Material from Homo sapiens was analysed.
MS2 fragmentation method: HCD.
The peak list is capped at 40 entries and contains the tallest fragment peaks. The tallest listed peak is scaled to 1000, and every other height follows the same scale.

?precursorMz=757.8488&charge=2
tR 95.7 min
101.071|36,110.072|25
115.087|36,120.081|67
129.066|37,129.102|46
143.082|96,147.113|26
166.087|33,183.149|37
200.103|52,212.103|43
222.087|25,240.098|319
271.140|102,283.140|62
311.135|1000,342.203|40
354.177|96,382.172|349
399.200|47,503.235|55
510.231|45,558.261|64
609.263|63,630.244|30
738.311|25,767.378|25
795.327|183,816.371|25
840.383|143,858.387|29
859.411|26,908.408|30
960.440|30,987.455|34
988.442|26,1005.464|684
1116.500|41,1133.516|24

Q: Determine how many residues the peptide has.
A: 14 residues long.

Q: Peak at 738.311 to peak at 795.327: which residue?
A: Delta = 57.016; match: glycine (G) (residue mass 57.021).

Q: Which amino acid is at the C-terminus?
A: Residue: phenylalanine (F).

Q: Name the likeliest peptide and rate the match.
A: (-17.03)-QQAAQPLGERDGDF
Estimated probability: 99%
Competing matches: nothing close

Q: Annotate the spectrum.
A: [(101.071, "immonium Q"), (115.087, "int. AA-CO"), (120.081, "immonium F"), (143.082, "int. AA"), (166.087, "y1"), (200.103, "int. QA"), (212.103, "a2"), (222.087, "b2-H2O"), (240.098, "b2"), (271.140, "int. QAA"), (283.140, "a3"), (311.135, "b3"), (354.177, "a4"), (382.172, "b4"), (399.200, "int. QAAQ"), (503.235, "y9 2+"), (510.231, "b5"), (558.261, "y10-H2O 2+"), (609.263, "y5"), (738.311, "y6"), (795.327, "y7"), (908.408, "y8"), (987.455, "y9-H2O"), (988.442, "y9-NH3"), (1005.464, "y9"), (1116.500, "y10-NH3"), (1133.516, "y10")]